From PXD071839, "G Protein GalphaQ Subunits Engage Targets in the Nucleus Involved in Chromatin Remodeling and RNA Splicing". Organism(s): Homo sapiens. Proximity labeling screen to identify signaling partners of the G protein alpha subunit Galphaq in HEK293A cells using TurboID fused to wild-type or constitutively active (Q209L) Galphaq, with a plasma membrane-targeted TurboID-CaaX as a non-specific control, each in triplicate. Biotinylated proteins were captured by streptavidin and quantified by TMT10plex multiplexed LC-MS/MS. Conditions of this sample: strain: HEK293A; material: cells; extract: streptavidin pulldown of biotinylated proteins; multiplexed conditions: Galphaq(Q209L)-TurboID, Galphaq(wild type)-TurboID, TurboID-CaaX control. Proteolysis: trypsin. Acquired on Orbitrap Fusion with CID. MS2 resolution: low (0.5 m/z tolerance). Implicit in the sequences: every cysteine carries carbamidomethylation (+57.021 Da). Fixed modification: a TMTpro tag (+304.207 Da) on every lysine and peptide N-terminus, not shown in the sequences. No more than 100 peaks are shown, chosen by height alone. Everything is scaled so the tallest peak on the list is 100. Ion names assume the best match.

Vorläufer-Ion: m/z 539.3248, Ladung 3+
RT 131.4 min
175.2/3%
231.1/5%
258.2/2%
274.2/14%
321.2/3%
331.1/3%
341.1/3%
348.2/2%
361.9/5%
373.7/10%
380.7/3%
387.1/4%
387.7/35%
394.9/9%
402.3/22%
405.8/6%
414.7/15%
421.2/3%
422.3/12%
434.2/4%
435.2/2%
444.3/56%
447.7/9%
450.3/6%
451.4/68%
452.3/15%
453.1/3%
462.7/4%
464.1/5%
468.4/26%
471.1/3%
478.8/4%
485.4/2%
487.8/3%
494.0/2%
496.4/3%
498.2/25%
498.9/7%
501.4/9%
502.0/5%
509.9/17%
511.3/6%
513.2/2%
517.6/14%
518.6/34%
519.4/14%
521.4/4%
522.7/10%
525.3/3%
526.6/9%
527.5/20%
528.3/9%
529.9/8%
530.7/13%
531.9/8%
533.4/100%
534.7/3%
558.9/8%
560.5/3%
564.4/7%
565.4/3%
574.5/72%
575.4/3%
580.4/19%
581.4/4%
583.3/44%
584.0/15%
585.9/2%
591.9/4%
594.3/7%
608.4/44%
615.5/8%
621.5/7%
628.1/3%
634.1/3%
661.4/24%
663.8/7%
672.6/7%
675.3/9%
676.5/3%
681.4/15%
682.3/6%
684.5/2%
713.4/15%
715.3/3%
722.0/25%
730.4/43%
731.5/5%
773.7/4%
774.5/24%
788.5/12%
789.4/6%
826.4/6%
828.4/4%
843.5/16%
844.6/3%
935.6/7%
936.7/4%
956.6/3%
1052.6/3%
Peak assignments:
ion	m/z
y1	451.4
y5 2+	468.4
b6-H2O 2+ or y6-H2O 2+	509.9
y6 2+ or b6 2+	518.6
precursor-H2O 3+	533.4
b7-H2O 2+	574.5
y2 or b2	580.4
b7 2+ or y7 2+	583.3
y3-H2O	675.3
b3	681.4
b3 iso1	682.3
y5	935.6
y5 iso1	936.7
Likeliest peptide: FQTLELEK
Certainty: weak
Could also be: LQEIFTEK (very weak)
Precursor neutral mass: 1614.953 Da